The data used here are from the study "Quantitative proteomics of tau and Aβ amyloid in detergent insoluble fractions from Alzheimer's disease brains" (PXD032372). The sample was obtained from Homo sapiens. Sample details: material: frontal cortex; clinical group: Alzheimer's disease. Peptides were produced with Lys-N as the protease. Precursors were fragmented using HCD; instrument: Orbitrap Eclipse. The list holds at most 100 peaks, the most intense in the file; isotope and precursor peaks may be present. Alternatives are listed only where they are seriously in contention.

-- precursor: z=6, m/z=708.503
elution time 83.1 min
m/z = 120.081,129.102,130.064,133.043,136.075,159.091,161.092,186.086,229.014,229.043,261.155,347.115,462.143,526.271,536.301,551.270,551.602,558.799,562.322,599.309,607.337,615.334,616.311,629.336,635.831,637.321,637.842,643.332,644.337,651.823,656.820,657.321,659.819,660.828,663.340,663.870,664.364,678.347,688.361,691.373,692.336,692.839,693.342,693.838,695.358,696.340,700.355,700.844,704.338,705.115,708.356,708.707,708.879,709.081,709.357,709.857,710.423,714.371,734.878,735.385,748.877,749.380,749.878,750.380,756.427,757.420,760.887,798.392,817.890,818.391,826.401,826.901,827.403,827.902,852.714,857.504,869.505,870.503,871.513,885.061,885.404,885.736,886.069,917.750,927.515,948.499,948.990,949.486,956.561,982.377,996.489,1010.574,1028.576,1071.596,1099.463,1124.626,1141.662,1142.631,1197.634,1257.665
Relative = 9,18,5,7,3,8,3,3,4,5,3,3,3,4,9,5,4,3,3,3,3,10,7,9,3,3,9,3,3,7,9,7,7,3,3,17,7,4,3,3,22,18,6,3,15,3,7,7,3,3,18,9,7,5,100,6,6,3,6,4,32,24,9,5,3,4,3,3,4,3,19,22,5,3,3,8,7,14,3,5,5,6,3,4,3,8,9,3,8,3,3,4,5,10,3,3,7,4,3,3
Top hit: KC(cam)DPDAARAIVDALPPPC(cam)ESAC(cam)TVPTDVDKWFHHQKN, fairly confident
Modifications: carbamidomethylation on C2, carbamidomethylation on C18 and carbamidomethylation on C22; Molecular formula: C183H281N53O58S3; Calculated monoisotopic mass: 4244.9830 Da; From protein: Inorganic pyrophosphatase (PPA1, Q15181); Position in protein: 253-289; Measured neutral mass: 4244.974 Da
Labelled peaks:
imm(F) 120.081
imm(C(cam)) 133.043
imm(W) 159.091
y2 261.155
y4 526.271
y13(3+) 551.270
y13(3+) isotope 551.602
b11(2+) 599.309
b12(2+) 656.820
b12(2+) isotope 657.321
y5 663.340
b13(2+) 692.336
b13(2+) isotope 692.839
b13(2+) 2nd isotope 693.342
b13(2+) 3rd isotope 693.838
b14(2+) 748.877
b14(2+) isotope 749.380
b14(2+) 2nd isotope 749.878
b14(2+) 3rd isotope 750.380
y13-NH3(2+) 817.890
y13-NH3(2+) isotope 818.391
y13(2+) 826.401
y13(2+) isotope 826.901
y13(2+) 2nd isotope 827.403
y13(2+) 3rd isotope 827.902
y21(3+) 852.714
y22(3+) 885.061
y7 996.489